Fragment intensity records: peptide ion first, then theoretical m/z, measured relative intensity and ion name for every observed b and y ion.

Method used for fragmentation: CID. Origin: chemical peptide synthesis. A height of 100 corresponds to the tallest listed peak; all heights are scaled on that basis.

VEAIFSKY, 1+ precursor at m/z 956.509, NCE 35
300.155 (18) (b3)
310.176 (10) (y2)
397.208 (29) (y3)
413.239 (16) (b4)
544.277 (68) (y4)
560.308 (38) (b5)
647.340 (33) (b6)
657.361 (25) (y5)
728.398 (83) (y6)
775.435 (100) (b7)
857.440 (5) (y7)

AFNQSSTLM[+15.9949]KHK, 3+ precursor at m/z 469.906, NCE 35
147.113 (1) (y1)
219.113 (7) (b2)
280.155 (1) (y4^2+)
284.172 (2) (y2)
333.156 (1) (b3)
336.697 (1) (y5^2+)
387.221 (1) (y6^2+)
412.267 (1) (y3)
430.737 (1) (y7^2+)
461.214 (1) (b4)
474.253 (1) (y8^2+)
538.282 (6) (y9^2+)
548.246 (1) (b5)
559.302 (1) (y4)
562.774 (1) (b10^2+)
595.303 (100) (y10^2+)
631.303 (1) (b11^2+)
635.278 (1) (b6)
668.838 (8) (y11^2+)
672.386 (1) (y5)
736.326 (1) (b7)
773.434 (1) (y6)
849.410 (1) (b8)
947.498 (1) (y8)
996.445 (1) (b9)
1124.541 (1) (b10)

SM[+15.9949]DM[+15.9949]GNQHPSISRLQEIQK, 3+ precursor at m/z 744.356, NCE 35
235.075 (4) (b2)
259.153 (1) (y4^2+)
275.171 (3) (y2)
323.182 (2) (y5^2+)
350.102 (7) (b3)
388.255 (9) (y3)
467.163 (4) (b8^2+)
497.137 (4) (b4)
501.291 (8) (y8^2+)
517.298 (2) (y4)
554.159 (3) (b5)
557.833 (3) (y9^2+)
559.206 (3) (b10^2+)
601.349 (13) (y10^2+)
615.748 (7) (b11^2+)
645.357 (14) (y5)
649.875 (100) (y11^2+)
659.264 (7) (b12^2+)
668.201 (1) (b6)
718.404 (36) (y12^2+)
737.314 (1) (b13^2+)
758.441 (1) (y6)
782.434 (11) (y13^2+)
793.856 (4) (b14^2+)
796.260 (6) (b7)
839.455 (10) (y14^2+)
857.885 (5) (b15^2+)
867.966 (38) (y15^2+)
914.542 (5) (y7)
922.407 (14) (b16^2+)
933.319 (22) (b8)
941.484 (40) (y16^2+)
978.949 (8) (b17^2+)
998.997 (68) (y17^2+)
1001.574 (4) (y8)
1030.372 (3) (b9)
1042.978 (23) (b18^2+)
1072.515 (1) (y18^2+)
1114.658 (2) (y9)
1117.404 (1) (b10)
1201.690 (1) (y10)
1230.488 (1) (b11)
1298.743 (2) (y11)
1317.520 (1) (b12)
1435.802 (1) (y12)
1473.621 (1) (b13)

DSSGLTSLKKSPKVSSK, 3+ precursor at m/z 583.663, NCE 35
203.066 (4) (b2)
234.145 (1) (y2)
290.098 (1) (b3)
321.177 (2) (y3)
323.200 (3) (y6^2+)
347.120 (2) (b4)
366.716 (8) (y7^2+)
420.245 (2) (y4)
430.764 (3) (y8^2+)
445.235 (1) (b9^2+)
460.204 (3) (b5)
494.811 (4) (y9^2+)
509.282 (2) (b10^2+)
548.340 (6) (y5)
551.353 (12) (y10^2+)
552.798 (8) (b11^2+)
594.869 (6) (y11^2+)
601.325 (1) (b12^2+)
645.393 (37) (y6)
648.284 (2) (b7)
665.372 (2) (b13^2+)
701.935 (11) (y13^2+)
730.446 (58) (y14^2+)
732.425 (9) (y7)
758.422 (3) (b15^2+)
761.368 (2) (b8)
773.962 (100) (y15^2+)
801.938 (14) (b16^2+)
817.478 (3) (y16^2+)
860.520 (3) (y8)
889.463 (1) (b9)
988.615 (1) (y9)
1017.557 (3) (b10)
1104.589 (1) (b11)
1289.779 (1) (y12)

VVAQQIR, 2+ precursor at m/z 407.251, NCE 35
175.119 (5) (y1)
199.144 (30) (b2)
270.181 (4) (b3)
272.664 (1) (y4^2+)
288.203 (5) (y2)
308.182 (9) (y5^2+)
357.716 (3) (y6^2+)
398.240 (15) (b4)
416.262 (5) (y3)
526.298 (3) (b5)
544.320 (10) (y4)
615.357 (100) (y5)
639.382 (4) (b6)
714.426 (5) (y6)

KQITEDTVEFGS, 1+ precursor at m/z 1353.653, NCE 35
439.182 (1) (y4)
471.293 (2) (b4)
538.251 (1) (y5)
600.335 (7) (b5)
639.298 (2) (y6)
715.362 (23) (b6)
754.325 (1) (y7)
816.410 (8) (b7)
883.368 (1) (y8)
915.478 (51) (b8)
984.416 (2) (y9)
1044.521 (59) (b9)
1097.500 (1) (y10)
1191.589 (100) (b10)
1225.558 (4) (y11)
1248.611 (36) (b11)

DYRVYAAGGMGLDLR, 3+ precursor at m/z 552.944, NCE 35
175.119 (4) (y1)
202.119 (2) (y3^2+)
218.103 (3) (b3^2+)
258.661 (3) (y4^2+)
267.637 (2) (b4^2+)
279.098 (4) (b2)
287.171 (2) (y5^2+)
288.203 (13) (y2)
349.169 (14) (b5^2+)
352.692 (11) (y6^2+)
381.202 (11) (y7^2+)
384.687 (4) (b6^2+)
403.230 (24) (y3)
409.713 (16) (y8^2+)
445.232 (18) (y9^2+)
477.227 (35) (b9^2+)
480.750 (11) (y10^2+)
516.314 (36) (y4)
534.267 (30) (b4)
542.748 (76) (b10^2+)
562.282 (6) (y11^2+)
571.258 (18) (b11^2+)
573.336 (100) (y5)
611.816 (3) (y12^2+)
627.800 (27) (b12^2+)
685.314 (14) (b13^2+)
689.867 (8) (y13^2+)
704.376 (22) (y6)
741.856 (9) (b14^2+)
761.397 (11) (y7)
768.367 (9) (b6)
771.398 (12) (y14^2+)
818.419 (10) (y8)
839.405 (10) (b7)
889.456 (4) (y9)
896.426 (6) (b8)
953.448 (20) (b9)
960.493 (3) (y10)
1084.488 (1) (b10)
1141.510 (1) (b11)

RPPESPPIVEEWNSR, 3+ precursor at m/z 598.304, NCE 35
175.119 (1) (y1)
176.111 (1) (b3^2+)
254.161 (1) (b2)
262.151 (9) (y2)
281.640 (3) (y4^2+)
284.148 (1) (b5^2+)
332.674 (5) (b6^2+)
346.162 (6) (y5^2+)
351.214 (1) (b3)
376.194 (32) (y3)
381.201 (32) (b7^2+)
410.683 (15) (y6^2+)
437.743 (35) (b8^2+)
460.217 (38) (y7^2+)
480.257 (5) (b4)
487.277 (100) (b9^2+)
551.798 (72) (b10^2+)
562.273 (90) (y4)
565.285 (3) (y9^2+)
567.289 (18) (b5)
613.812 (15) (y10^2+)
616.320 (99) (b11^2+)
657.328 (3) (y11^2+)
664.341 (2) (b6)
691.316 (51) (y5)
709.359 (54) (b12^2+)
766.381 (30) (b13^2+)
770.376 (1) (y13^2+)
809.897 (9) (b14^2+)
820.358 (53) (y6)
874.478 (52) (b8)
919.427 (24) (y7)
973.547 (25) (b9)
1032.511 (4) (y8)
1102.589 (4) (b10)
1129.564 (2) (y9)
1231.632 (3) (b11)